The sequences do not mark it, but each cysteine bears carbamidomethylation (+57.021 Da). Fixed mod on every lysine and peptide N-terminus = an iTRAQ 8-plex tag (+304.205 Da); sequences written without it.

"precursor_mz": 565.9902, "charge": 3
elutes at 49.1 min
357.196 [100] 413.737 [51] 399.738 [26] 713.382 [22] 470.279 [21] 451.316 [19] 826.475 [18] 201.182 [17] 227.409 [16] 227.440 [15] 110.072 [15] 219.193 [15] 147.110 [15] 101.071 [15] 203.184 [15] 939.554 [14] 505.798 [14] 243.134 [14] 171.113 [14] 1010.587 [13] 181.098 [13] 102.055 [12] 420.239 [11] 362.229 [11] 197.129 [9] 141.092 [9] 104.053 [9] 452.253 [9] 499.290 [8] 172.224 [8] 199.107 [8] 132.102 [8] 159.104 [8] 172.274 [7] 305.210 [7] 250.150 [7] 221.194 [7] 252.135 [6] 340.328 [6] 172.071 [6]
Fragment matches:
132.102: y1 +L
362.229: b1 +G
499.290: b2 +H
250.150: b2++
713.382: b4 +VD
357.196: b4++
826.475: b5 +I
413.737: b5++
939.554: b6 +L
470.279: b6++
1010.587: b7 +A
505.798: b7++
243.134: y2-H2O
171.113: PT-CO internal
181.098: PT-H2O internal
199.107: PT internal
101.071: Imm-Q
102.055: Imm-E
110.072: Imm-H
305.210: intact tag
Interpretation: GHVDILAPTVQEL
Assignment confidence: 0.99
Other contenders: n/a
PTMs: only the fixed ones
Molecular formula: C69[13C]7H126N19[15N]O23
Monoisotopic mass: 1694.9510 Da
Error: -1.3 ppm
Share of listed intensity explained: 62%
Bond coverage: 7 of 12
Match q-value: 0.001
Observed mass: 1694.949 Da
Peptide ends: one end was not made by the enzyme
Residues whose order the peaks leave open: V3-D4, P8-E12

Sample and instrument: Species: Capra hircus. Sample details: strain: Anhui white goat; material: ovary; itraq mix: prepubertal and pubertal ovaries. Enzyme used for proteolysis: trypsin. The measurements were made on Q Exactive HF.